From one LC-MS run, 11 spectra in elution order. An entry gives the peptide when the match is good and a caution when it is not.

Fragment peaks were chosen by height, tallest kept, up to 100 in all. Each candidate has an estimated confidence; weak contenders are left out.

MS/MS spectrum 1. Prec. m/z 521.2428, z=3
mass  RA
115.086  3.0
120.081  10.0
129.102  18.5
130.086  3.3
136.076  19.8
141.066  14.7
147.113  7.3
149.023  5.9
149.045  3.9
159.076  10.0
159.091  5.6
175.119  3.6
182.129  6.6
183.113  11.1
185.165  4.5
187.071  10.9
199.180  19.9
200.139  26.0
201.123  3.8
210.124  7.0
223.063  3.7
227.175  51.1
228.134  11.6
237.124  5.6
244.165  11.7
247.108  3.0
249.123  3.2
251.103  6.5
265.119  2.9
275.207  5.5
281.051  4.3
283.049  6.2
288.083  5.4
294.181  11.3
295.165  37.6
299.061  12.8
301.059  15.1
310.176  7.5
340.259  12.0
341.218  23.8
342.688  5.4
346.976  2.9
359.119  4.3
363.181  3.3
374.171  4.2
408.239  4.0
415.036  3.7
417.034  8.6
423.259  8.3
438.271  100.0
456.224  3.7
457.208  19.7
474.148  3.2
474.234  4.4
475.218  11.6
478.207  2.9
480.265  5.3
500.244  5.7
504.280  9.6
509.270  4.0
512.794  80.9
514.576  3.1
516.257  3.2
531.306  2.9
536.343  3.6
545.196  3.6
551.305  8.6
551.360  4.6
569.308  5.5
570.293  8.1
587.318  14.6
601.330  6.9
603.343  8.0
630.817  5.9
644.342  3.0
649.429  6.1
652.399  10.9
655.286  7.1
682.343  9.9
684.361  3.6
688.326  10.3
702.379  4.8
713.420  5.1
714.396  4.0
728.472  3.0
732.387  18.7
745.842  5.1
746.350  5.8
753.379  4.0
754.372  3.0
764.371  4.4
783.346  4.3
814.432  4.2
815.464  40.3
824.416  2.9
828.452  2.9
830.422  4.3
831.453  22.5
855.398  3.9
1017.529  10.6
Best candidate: ADN(+0.98)GDAWVEVNDKK
Reliability: 90%
Identified fragments:
y1-H2O 129.102
y1-NH3 130.086
y1 147.113
a2 159.076
imm W 159.091
b2 187.071
y2 275.207
b4 359.119
b5 474.148
y4 504.280
y8(2+) 509.270
y5 603.343
y11(2+) 630.817
y12(2+) 688.326
y6 732.387
y13(2+) 745.842
y13(2+) isotope 746.350
y7-NH3 814.432
y7 831.453
y8 1017.529

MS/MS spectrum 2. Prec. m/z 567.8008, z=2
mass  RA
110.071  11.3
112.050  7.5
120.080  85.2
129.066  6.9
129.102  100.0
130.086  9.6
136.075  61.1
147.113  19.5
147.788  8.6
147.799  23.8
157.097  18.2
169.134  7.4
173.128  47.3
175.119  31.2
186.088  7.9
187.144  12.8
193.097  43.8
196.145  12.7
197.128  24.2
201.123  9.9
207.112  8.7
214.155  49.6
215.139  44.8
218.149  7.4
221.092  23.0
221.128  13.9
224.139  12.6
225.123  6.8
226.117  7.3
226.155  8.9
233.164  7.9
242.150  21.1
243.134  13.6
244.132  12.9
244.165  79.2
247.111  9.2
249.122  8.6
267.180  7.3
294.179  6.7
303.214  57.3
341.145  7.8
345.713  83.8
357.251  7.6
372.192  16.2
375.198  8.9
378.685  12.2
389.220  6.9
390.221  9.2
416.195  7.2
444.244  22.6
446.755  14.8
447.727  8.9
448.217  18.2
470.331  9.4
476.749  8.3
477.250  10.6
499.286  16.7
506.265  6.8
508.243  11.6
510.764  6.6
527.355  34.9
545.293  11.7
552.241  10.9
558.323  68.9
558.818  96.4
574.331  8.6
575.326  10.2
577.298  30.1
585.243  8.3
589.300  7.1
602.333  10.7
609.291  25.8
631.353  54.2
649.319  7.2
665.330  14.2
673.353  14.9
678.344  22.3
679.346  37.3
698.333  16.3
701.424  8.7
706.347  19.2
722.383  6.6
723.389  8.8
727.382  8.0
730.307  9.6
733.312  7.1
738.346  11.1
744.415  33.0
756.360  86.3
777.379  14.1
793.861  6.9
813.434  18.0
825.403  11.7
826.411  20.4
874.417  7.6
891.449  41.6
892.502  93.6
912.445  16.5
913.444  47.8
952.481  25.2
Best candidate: ELFAQTPEAK via the M+1 peak
Reliability: 80%
Identified fragments:
imm F 120.080
y1-H2O 129.102
y1-NH3 130.086
y1 147.113
y2-NH3 201.123
a2 215.139
y2 218.149
b2-H2O 225.123
b2 243.134
b3-H2O 372.192
y4 444.244
y5 545.293
b5 589.300
y6 673.353
y8 891.449

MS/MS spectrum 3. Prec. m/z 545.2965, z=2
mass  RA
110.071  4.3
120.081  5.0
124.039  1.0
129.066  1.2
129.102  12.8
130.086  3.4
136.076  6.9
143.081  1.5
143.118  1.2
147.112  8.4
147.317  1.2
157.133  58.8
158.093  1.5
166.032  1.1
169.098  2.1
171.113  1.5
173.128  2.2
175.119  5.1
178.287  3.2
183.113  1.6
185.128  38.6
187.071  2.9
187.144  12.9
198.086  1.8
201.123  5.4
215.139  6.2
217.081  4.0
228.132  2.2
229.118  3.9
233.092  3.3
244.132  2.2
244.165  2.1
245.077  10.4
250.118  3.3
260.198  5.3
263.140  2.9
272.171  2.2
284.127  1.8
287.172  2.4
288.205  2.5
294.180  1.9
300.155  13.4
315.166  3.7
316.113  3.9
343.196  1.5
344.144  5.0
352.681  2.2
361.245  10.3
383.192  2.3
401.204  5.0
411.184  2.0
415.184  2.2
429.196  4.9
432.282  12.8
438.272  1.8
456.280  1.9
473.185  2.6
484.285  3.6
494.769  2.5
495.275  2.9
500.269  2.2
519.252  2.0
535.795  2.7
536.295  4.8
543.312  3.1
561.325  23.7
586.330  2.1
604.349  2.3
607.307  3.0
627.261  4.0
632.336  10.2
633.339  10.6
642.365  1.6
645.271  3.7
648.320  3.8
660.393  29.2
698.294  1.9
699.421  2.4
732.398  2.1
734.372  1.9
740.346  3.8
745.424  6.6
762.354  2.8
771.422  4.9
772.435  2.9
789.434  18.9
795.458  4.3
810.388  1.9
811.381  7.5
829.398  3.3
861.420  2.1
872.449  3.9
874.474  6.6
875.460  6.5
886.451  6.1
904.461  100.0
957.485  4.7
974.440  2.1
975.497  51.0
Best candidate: LGDEIEATLK via the M+1 peak
Reliability: 50%
Lower-ranked matches: LGEDIEATLK via the M+1 peak (50%)
Identified fragments, assuming the first:
y1-H2O 129.102
y1-NH3 130.086
a2 143.118
y1 147.112
b2 171.113
y2 260.198
y3 361.245
b4 415.184
y4 432.282
p-H2O(2+) 535.795
p-H2O(2+) isotope 536.295
y5-H2O 543.312
y5 561.325
b8-H2O 811.381
b8 829.398
y9-H2O 957.485
y9 975.497

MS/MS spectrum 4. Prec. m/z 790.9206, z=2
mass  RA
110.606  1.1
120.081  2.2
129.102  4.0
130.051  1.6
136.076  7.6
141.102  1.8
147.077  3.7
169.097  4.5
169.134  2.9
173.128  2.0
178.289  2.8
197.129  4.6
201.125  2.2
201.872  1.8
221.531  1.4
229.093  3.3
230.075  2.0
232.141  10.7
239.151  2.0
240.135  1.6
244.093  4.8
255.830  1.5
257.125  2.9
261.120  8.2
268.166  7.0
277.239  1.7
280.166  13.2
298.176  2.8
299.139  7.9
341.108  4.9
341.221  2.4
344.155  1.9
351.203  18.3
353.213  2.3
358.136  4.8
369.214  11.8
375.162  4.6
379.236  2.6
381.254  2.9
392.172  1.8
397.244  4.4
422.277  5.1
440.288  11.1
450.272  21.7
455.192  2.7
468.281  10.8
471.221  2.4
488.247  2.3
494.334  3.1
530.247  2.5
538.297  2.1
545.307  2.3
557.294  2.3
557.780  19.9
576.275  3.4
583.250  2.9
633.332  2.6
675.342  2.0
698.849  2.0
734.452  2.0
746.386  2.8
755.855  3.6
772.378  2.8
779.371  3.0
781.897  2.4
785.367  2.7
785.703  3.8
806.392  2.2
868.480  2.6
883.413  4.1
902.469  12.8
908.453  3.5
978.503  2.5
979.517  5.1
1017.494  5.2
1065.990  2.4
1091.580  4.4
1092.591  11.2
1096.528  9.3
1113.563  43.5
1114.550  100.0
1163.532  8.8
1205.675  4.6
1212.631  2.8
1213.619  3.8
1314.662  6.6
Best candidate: APVTVPNGVAVTQN(+0.98)GR
Reliability: 95%
Lower-ranked matches: APVTVPNGVAVTQ(+0.98)NGR (5%)
Identified fragments, assuming the first:
a2 141.102
b2 169.097
y2 232.141
b3 268.166
PVT-H2O internal 280.166
PVT internal 298.176
a4 341.221
b4-H2O 351.203
b4 369.214
PVTV internal 397.244
a5 440.288
b5-H2O 450.272
b5 468.281
PNGVAV internal 538.297
y5 576.275
y6 675.342
y7 746.386
y9 902.469
y11-NH3 1096.528
y11 1113.563
y12 1212.631

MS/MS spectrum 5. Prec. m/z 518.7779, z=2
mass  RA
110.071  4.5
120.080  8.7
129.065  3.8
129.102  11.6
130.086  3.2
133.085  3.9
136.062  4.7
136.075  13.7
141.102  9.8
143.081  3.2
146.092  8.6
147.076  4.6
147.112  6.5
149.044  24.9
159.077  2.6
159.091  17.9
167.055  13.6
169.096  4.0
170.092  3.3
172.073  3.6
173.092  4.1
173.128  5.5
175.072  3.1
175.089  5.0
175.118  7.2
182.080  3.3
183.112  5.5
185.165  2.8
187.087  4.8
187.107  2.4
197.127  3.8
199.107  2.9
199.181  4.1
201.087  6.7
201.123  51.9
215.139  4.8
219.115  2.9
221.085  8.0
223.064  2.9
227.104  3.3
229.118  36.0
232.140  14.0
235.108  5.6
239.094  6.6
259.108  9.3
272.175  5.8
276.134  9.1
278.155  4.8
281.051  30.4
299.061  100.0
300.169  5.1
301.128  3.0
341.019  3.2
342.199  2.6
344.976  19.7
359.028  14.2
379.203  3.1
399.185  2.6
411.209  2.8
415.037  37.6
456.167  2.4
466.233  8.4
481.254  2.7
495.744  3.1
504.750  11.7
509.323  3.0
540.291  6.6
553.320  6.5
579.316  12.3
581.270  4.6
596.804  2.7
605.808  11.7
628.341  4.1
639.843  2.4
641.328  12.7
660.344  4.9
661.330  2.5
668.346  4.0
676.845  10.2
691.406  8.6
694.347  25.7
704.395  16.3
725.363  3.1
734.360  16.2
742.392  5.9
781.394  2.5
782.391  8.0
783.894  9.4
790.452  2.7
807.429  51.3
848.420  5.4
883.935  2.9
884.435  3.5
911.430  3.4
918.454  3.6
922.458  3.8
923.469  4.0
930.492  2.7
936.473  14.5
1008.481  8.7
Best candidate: VEIDLSTMK via the M+1 peak
Reliability: 90%
Identified fragments:
y1-H2O 129.102
y1-NH3 130.086
y1 147.112
a2 201.123
b2 229.118
y2 278.155
b3 342.199
y3 379.203
y4 466.233
y5 579.316
y6 694.347
y7 807.429
y8-H2O 918.454
y8 936.473

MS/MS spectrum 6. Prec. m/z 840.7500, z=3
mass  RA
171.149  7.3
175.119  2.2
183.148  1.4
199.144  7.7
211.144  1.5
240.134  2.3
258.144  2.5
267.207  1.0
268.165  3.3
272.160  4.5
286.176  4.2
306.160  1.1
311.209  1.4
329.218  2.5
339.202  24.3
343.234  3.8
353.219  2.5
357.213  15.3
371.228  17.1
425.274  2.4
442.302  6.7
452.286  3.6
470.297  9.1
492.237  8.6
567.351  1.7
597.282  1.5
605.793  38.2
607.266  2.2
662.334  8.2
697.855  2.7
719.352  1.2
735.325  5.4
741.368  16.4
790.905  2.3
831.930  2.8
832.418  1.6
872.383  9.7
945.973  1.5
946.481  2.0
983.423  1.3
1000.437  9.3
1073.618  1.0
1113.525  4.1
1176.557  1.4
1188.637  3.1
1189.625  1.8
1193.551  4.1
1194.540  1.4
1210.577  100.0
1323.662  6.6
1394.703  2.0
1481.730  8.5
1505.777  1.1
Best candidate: TVAN(+0.98)FLEYVRDGFYDGVIFHR via the M+1 peak
Reliability: 25%
Identified fragments:
y1 175.119
b3 272.160
y10-NH3(2+) 597.282
y12(2+) 741.368
y13(2+) 790.905
y12 1481.730

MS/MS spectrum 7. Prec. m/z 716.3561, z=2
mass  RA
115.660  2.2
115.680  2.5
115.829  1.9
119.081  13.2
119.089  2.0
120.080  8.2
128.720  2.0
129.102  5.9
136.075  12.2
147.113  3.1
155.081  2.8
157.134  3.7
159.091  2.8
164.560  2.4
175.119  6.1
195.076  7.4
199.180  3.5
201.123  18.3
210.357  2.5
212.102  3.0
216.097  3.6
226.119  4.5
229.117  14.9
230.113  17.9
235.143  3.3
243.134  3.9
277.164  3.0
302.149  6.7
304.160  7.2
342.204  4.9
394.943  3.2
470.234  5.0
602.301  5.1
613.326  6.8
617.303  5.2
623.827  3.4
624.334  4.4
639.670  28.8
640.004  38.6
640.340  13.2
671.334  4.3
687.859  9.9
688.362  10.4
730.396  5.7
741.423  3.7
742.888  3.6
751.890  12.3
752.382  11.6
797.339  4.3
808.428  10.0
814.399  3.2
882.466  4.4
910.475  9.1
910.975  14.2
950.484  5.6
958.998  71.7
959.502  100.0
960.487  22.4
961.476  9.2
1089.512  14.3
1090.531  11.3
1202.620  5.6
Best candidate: DLIETELFGHEK via the M+1 peak
Reliability: 90%
Identified fragments:
imm F 120.080
y1-H2O 129.102
y1 147.113
a2 201.123
b2 229.117
b3 342.204
y4 470.234
y5 617.303
y6 730.396
y8 960.487
b8 961.476
y9 1089.512
y10 1202.620

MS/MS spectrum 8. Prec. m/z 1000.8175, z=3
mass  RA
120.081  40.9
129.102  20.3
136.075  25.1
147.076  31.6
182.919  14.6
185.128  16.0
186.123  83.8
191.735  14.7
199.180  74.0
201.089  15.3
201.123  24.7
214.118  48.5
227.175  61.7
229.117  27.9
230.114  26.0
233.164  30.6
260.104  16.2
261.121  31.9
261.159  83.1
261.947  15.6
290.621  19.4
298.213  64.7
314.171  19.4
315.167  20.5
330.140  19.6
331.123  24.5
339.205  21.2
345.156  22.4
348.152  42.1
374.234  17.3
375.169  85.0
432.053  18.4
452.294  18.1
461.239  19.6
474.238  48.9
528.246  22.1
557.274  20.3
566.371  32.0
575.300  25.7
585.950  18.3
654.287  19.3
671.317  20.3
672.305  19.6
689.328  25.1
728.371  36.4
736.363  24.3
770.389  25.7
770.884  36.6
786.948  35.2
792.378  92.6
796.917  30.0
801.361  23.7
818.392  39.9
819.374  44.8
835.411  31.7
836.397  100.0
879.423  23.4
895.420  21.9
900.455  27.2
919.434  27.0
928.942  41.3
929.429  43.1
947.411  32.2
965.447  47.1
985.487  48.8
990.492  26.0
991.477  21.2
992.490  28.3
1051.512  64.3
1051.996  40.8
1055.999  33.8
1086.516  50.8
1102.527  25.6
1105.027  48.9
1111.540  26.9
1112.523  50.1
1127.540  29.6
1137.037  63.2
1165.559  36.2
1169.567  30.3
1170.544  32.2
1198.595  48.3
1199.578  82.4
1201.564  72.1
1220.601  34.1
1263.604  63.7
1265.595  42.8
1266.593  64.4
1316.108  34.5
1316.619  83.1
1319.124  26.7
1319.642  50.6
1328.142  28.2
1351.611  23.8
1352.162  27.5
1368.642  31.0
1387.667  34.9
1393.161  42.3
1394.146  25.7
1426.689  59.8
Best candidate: LLAATQ(+0.98)ETAMLTTFNEVNMKPIM(+15.99)EMR
Reliability: 30%
Lower-ranked matches: LLAATQ(+0.98)ETAMLTTFNEVNMKPIMEM(+15.99)R (25%); LLAATQETAMLTTFNEVNMKPIM(+15.99)EMR via the M+1 peak (25%)
Identified fragments, assuming the first:
imm F 120.081
a2 199.180
b2 227.175
b3 298.213
b5-H2O 452.294
b7 728.371
y6 792.378
y13-NH3(2+) 819.374
b9 900.455
y15(2+) 928.942
y16(2+) 985.487
y8 1051.512
y18(2+) 1086.516
b20(2+) 1105.027
y19(2+) 1137.037
y9 1165.559
y20-CH4SO(2+) 1169.567
y20(2+) 1201.564
y22(2+) 1316.619
y24(2+) 1387.667

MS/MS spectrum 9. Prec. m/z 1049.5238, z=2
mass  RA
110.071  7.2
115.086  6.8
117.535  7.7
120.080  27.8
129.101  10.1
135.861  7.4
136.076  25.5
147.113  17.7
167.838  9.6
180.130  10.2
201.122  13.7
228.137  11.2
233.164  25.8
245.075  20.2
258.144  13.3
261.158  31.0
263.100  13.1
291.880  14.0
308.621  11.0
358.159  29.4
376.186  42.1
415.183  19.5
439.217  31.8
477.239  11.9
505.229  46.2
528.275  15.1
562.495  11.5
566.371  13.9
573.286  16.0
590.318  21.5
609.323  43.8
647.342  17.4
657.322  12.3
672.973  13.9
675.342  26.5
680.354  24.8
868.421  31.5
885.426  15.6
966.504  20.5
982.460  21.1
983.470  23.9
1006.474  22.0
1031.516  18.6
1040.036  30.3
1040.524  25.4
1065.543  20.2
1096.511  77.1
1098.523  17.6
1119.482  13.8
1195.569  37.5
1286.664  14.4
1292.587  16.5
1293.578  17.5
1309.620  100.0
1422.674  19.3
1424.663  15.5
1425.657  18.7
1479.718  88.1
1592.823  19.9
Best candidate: LFDELGINVNNGMAGLYEK via the M+1 peak
Reliability: 99%
Identified fragments:
imm F 120.080
y1-H2O 129.101
imm Y 136.076
y1 147.113
a2 233.164
DE internal 245.075
y2-H2O 258.144
b2 261.158
FD internal 263.100
DEL internal 358.159
b3 376.186
DELG internal 415.183
y3 439.217
b4 505.229
y5 609.323
a6 647.342
b6-H2O 657.322
b6 675.342
y6 680.354
y8 868.421
b8-NH3 885.426
y9 982.460
y18-H2O(2+) 983.470
p-NH3(2+) 1040.524
y10 1096.511
y11 1195.569
y12-NH3 1292.587
y12 1309.620
y14 1479.718
y15 1592.823

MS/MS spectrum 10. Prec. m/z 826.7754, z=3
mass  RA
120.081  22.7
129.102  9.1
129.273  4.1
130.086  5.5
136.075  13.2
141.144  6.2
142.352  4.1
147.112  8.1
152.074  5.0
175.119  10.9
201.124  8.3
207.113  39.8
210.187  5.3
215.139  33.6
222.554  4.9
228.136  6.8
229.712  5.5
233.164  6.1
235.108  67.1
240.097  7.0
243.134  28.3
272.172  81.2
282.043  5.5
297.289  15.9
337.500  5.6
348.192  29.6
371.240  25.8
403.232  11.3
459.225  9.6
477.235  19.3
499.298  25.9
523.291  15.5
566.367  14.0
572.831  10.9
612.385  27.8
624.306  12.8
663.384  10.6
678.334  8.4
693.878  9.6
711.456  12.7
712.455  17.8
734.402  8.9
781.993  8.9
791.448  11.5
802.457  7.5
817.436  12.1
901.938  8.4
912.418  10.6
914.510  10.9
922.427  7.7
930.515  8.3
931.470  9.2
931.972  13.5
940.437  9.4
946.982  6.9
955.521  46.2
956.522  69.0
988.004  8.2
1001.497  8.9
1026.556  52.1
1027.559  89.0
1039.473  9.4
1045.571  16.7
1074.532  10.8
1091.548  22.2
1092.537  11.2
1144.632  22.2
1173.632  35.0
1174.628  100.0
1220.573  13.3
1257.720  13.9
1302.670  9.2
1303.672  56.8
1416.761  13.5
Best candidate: no peptide assigned

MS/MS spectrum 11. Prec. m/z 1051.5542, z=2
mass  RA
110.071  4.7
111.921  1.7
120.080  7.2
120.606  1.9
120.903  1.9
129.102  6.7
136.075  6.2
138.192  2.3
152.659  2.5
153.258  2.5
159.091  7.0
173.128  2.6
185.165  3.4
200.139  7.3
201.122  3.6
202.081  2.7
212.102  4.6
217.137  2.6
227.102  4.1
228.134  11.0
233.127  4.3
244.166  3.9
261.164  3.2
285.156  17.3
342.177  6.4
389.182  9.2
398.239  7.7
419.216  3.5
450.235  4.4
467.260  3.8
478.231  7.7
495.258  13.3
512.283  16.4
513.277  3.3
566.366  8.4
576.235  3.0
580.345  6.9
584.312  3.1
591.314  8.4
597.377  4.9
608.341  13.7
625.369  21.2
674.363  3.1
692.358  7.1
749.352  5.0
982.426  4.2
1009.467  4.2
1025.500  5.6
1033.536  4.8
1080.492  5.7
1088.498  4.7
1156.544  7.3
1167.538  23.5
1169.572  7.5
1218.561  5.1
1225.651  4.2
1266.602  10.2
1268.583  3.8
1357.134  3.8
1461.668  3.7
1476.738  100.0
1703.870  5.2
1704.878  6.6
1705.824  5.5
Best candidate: GIQLNVPLVSAAMDTVTESR via the M+1 peak
Reliability: 90%
Identified fragments:
y5 591.314
a6 597.377
b6-NH3 608.341
b6 625.369
y6 692.358
y9 1009.467
y10 1080.492
y11 1167.538
y12 1266.602
y14 1476.738

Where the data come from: Enzyme used for proteolysis: trypsin. Spectra from LTQ Orbitrap, fragmentation method HCD.